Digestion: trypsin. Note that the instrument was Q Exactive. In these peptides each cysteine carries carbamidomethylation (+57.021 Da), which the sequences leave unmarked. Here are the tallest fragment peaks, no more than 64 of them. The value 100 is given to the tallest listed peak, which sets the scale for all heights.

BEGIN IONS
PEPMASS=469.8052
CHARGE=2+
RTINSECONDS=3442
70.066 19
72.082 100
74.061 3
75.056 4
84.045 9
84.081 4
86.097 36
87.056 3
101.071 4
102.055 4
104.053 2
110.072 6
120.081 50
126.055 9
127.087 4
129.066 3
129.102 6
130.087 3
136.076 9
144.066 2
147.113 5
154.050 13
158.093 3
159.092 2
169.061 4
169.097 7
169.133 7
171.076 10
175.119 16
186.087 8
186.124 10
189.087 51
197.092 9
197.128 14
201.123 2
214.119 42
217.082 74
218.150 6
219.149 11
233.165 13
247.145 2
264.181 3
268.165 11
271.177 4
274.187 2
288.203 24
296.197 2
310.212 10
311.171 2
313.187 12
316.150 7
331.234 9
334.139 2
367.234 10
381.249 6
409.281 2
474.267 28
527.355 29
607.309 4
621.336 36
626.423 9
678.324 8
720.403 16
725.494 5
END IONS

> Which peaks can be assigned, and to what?
147.11 y1 +K | 218.15 y2 +A | 331.23 y3 +I | 527.36 y5 +PV | 264.18 y5++ | 626.42 y6 +V | 725.49 y7 +V | 214.12 b2 +VN | 313.19 b3 +V | 129.10 y1-H2O | 130.09 y1-NH3 | 201.12 y2-NH3 | 197.09 b2-NH3 | 186.12 a2 | 296.20 int VVP | 310.21 int PVI | 381.25 int PVIA | 409.28 int VPVI | 70.07 immonium P | 72.08 immonium V | 84.08 immonium K-NH3 | 86.10 immonium L/I | 87.06 immonium N

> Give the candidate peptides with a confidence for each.
VNVVPVIAK
Confidence: almost certain, 99%

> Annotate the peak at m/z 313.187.
Peak m/z 313.187 -> b3: the first 3 residues (VNV), charge 1+.

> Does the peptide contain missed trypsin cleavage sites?
No missed sites.

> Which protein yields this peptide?
Septin (septin2, A0A8C4DQM8), residues 178 to 186.

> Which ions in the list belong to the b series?
b2 and b3.